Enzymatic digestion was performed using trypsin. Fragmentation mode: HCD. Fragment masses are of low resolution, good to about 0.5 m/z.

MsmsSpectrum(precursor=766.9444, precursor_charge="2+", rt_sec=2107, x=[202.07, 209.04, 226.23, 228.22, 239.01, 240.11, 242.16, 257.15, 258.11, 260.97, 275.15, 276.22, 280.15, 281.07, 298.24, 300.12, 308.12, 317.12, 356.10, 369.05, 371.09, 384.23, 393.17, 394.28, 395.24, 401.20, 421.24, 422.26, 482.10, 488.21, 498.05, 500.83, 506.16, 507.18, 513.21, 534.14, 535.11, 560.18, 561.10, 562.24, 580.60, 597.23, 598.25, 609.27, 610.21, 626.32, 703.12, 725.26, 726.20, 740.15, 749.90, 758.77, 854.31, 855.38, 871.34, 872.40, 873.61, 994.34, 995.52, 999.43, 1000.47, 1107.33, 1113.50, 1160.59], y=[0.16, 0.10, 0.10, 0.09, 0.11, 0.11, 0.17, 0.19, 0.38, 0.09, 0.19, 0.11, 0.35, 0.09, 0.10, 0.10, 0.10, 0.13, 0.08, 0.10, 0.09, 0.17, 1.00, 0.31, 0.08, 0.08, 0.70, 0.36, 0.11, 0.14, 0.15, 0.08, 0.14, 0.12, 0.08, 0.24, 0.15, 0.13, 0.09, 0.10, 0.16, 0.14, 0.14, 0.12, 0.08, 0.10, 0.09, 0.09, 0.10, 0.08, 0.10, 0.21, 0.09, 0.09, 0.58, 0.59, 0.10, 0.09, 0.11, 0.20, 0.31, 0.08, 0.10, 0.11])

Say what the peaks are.
- b2, 209.04
- y2-H2O, 257.15
- y2-NH3, 258.11
- y2, 275.15
- a3, 280.15
- b3, 308.12
- y3-H2O, 356.10
- a4, 393.17
- b4, 421.24
- y4, 488.21
- a5, 506.16
- b5, 534.14
- y5-H2O, 598.25
- y8-NH3, 854.31
- y8, 871.34
- y9, 999.43

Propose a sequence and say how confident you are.
- [Gln->pyro-Glu]-QPVLIKPSAQNVQK | 0.99